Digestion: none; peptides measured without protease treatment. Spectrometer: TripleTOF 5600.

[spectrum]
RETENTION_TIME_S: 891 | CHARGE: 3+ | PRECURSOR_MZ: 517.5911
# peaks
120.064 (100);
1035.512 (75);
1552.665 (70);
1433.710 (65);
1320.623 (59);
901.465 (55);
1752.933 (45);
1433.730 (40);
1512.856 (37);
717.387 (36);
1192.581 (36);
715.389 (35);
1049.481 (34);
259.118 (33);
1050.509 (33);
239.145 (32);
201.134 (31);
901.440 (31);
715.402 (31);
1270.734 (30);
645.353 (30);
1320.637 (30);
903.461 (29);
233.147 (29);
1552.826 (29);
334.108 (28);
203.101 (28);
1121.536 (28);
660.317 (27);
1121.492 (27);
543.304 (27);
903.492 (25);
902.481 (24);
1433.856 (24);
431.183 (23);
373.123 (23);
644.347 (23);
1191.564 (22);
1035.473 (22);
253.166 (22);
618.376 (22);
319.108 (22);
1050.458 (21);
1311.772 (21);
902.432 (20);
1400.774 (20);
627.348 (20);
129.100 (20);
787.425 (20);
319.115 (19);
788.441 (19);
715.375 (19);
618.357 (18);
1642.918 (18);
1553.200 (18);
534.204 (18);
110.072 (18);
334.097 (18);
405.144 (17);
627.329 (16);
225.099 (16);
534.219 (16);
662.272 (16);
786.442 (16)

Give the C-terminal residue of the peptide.
The residue is threonine (T).

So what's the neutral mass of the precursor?
1549.751 Da, i.e. (m/z − 1.00728) × 3.

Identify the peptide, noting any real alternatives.
LRSWTAADM[Oxidation]AAQIT
Match confidence: 0.99

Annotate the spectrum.
120.064 (y1); 233.147 (y2); 253.166 (b2-NH3); 543.304 (b4); 627.329 (b5-NH3); 644.347 (b5); 715.389 (b6); 786.442 (b7); 901.465 (b8); 902.481 (b8 iso1); 903.492 (b8 iso2)

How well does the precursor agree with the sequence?
The calculated m/z equals 517.5926; accordingly, the error equals -2.8 ppm.

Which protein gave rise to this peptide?
HLA class I histocompatibility antigen, A alpha chain (HLA-A, P04439), residues 154 to 167 (other genes whose proteins hold it: 1).